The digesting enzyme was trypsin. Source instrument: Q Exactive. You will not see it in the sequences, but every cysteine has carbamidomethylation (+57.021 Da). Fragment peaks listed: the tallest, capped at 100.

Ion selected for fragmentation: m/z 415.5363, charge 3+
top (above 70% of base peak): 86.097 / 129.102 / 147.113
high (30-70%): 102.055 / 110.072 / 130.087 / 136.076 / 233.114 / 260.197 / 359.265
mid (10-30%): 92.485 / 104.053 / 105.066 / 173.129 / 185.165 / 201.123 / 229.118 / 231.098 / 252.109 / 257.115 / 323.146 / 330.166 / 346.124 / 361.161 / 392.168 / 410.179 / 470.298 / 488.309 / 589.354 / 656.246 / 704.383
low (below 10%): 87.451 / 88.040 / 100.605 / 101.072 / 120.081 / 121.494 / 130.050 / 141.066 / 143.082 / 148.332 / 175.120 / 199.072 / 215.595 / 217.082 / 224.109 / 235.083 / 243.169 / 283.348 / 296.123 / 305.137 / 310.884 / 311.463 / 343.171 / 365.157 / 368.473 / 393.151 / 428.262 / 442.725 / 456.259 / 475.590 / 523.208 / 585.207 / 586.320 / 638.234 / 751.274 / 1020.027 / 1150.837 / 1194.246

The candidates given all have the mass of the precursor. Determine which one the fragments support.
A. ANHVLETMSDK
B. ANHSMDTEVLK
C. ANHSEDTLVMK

Candidate B. Counting the matched b and y ions gives 2 for A, 9 for B and 3 for C.

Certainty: near certain
Marked peaks:
ion	m/z
y_1 +K	147.113
y_2 +L	260.197
y_3 +V	359.265
y_4 +E	488.309
y_5 +T	589.354
y_6 +D	704.383
b_3 +ANH	323.146
b_4 +S	410.179
b_6 +MD	656.246
y_1-H2O	129.102
y_1-NH3	130.087
y_2-NH3	243.169
y_4-H2O	470.298
b_3-H2O	305.137
b_4-H2O	392.168
b_4-NH3	393.151
b_5-H2O	523.208
b_6-H2O	638.234
int. DT-H2O	199.072
int. EV-CO	201.123
int. DT	217.082
int. EV	229.118
int. TE	231.098
int. NH	252.109
int. TEV	330.166
int. DTE	346.124
immonium L/I	86.097
immonium D	88.040
immonium E	102.055
immonium M	104.053
immonium H	110.072